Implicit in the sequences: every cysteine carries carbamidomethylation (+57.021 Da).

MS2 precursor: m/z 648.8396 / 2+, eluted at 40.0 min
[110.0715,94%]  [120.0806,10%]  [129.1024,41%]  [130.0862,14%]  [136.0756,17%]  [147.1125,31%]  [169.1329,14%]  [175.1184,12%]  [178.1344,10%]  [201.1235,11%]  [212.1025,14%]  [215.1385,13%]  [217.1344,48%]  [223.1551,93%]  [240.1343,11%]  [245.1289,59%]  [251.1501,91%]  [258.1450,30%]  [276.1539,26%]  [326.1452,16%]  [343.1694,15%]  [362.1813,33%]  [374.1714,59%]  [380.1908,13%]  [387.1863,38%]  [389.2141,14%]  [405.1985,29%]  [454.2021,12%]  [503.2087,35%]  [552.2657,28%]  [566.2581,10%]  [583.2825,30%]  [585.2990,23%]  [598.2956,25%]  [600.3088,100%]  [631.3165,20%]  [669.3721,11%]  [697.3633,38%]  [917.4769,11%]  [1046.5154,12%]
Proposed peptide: HLEAFVPNNQK
Estimated probability: 99%
Modified residues: none | Chemical formula: C58H89N17O17 | Calculated monoisotopic mass: 1295.6622 Da | Explained intensity: 61% | Bonds covered: 6 of 10 | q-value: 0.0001 | Taxon: Mus musculus | Precursor neutral mass: 1295.665 Da | Residues whose order the peaks leave open: H1-L2, A4-F5, P7-N8, N9-Q10
Marked peaks: imm(H) 110.0715, imm(F) 120.0806, y1-H2O 129.1024, y1-NH3 130.0862, y1 147.1125, int. PN 212.1025, a2 223.1551, b2 251.1501, y2-NH3 258.1450, int. PNN 326.1452, b3-H2O 362.1813, b3 380.1908, y3 389.2141, int. PNNQ 454.2021, y5-NH3 583.2825, b5 598.2956, y5 600.3088, a6 669.3721, b6 697.3633, y8 917.4769, y9 1046.5154

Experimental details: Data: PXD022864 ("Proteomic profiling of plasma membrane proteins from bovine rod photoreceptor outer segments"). Species listed for the study: Bos taurus and Mus musculus. The digestion used trypsin. Instrument = Q Exactive HF; fragmentation = HCD.